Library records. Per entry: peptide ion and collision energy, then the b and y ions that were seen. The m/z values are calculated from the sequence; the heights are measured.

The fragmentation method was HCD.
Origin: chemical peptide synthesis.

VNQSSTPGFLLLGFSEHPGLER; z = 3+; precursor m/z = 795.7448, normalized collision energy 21
214.119	28 b2
342.177	23 b3
429.209	14 b4
516.241	3 b5
564.775	1 y10^2
571.320	5 y5
617.289	6 b6
621.317	1 y11^2
708.379	2 y6
734.401	3 y13^2
836.446	4 y15^2
837.421	3 y7
884.973	100 y16^2
924.453	1 y8
935.497	37 y17^2
979.013	62 y18^2
1022.529	100 y19^2
1086.558	51 y20^2
1128.543	5 y10

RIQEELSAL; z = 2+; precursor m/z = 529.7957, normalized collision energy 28
132.102	54 y1
203.139	44 y2
270.192	3 b2
290.171	6 y3
328.672	13 b5^2
385.214	6 b6^2
398.251	10 b3
428.730	18 b7^2
527.294	13 b4
656.336	64 b5
769.420	57 b6
856.452	78 b7
927.489	100 b8

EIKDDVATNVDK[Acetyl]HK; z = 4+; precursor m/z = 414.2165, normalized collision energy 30
147.113	19 y1
227.642	13 y3^2
284.172	30 y2
285.156	2 y4^2
318.838	1 y8^3
334.690	11 y5^2
386.198	5 b7^2
391.711	37 y6^2
442.235	62 y7^2
454.277	33 y3
477.754	48 y8^2
486.256	1 b4
569.304	100 y4
601.283	18 b5
668.373	61 y5
700.351	6 b6
782.416	48 y6
883.463	2 y7

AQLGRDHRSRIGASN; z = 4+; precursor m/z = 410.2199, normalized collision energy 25
133.061	8 y1
200.103	16 b2
321.172	2 b6^2
442.564	13 y12^3
449.917	1 b12^3
473.596	11 b13^3
480.259	100 y13^3
499.268	83 y9^2
502.606	60 b14^3
511.268	11 b9^2
522.945	55 y14^3
641.337	35 b6